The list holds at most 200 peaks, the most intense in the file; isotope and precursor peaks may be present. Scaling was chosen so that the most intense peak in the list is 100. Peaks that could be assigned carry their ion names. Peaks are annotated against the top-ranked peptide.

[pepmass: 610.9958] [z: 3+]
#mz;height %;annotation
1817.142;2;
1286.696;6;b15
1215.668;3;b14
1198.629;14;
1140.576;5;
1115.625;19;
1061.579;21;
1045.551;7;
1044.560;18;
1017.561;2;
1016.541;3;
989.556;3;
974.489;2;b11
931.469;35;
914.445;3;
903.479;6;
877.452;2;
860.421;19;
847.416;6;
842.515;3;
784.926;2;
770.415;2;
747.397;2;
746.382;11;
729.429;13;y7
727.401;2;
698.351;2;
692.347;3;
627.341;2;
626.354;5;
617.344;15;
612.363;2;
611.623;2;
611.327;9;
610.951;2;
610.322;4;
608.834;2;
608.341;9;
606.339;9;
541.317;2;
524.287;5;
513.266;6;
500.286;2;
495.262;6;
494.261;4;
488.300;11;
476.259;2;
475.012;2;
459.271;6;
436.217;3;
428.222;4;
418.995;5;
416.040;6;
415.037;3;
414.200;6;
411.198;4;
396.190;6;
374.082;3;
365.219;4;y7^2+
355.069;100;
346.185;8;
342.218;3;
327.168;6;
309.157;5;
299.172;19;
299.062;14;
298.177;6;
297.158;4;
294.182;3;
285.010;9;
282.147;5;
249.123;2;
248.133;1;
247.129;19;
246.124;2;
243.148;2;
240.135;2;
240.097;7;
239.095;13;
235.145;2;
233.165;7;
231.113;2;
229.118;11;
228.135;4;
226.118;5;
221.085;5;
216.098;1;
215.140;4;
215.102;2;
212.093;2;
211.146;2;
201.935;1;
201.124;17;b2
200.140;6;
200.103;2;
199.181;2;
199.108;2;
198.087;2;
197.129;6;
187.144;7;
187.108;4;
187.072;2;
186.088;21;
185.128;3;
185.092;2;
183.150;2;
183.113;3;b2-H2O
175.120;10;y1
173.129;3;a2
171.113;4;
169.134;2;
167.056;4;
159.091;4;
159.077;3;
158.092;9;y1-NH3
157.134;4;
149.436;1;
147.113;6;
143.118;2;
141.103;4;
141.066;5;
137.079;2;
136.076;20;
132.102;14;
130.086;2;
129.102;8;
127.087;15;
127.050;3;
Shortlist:
1. TVAVIGSGTMGAGIAEVAAR [0.90]
Molecular formula: C77H135N23O26S
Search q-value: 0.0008
From protein: 3-hydroxyacyl-CoA dehydrogenase PaaC (paaC, A0A427KEU6)
Protein positions: 6-25
Protein's organism: Enterobacter cloacae
Measured neutral mass: 1829.966 Da
Order not fixed by the main ion series: T1-V2, A3-G11, A12-G13, E16-A19

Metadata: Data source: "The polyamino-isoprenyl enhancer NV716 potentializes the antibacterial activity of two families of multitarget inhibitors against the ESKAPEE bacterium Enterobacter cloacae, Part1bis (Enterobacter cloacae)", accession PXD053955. Sample from Enterobacter cloacae. Recorded for this sample: strain: ATCC 23355; material: cell lysate; extract: streptavidin enrichment of click-labelled proteins. The peptides result from digestion with trypsin. Instrument = Q Exactive Plus. The peak lists were processed by MaxQuant, which moves fragments of known charge to their 1+ m/z.